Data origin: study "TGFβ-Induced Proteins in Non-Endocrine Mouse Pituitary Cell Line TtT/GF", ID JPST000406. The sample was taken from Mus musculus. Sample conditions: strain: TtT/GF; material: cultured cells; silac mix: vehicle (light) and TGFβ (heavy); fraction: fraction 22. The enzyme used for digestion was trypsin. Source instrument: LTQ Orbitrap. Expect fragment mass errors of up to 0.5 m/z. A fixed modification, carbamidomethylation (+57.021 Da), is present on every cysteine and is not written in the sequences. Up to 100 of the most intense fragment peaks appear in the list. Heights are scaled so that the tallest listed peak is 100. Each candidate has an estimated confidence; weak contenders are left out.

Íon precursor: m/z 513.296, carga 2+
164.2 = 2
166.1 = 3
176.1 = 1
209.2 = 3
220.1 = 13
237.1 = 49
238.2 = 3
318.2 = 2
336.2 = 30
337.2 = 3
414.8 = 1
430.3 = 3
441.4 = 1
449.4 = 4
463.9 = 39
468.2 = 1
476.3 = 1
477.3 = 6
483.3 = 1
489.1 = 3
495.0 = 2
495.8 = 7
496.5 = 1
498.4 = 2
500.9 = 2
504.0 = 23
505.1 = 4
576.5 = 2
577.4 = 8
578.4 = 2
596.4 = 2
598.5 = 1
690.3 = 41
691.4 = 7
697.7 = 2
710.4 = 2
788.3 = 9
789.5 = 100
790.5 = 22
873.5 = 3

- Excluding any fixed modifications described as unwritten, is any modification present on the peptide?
  Modified: yes (a heavy SILAC label on K8).

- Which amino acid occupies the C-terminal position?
  Lysine [K].

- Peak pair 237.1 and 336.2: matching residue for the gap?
  Between the peaks lies a gap of 99.1, matching valine (V), for which the residue mass is 99.1.

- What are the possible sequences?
  VHVIFNYK[Label:13C(6)] (almost certain, 99%)

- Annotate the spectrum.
  209.2 a2; 220.1 b2-NH3; 237.1 b2; 318.2 b3-H2O; 336.2 b3; 430.3 y3; 449.4 b4; 463.9 y7++; 504.0 p-H2O++; 577.4 y4; 596.4 b5; 690.3 y5; 691.4 y5 M+1; 710.4 b6; 789.5 y6; 790.5 y6 M+1; 873.5 b7

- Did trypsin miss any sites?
  The peptide contains none.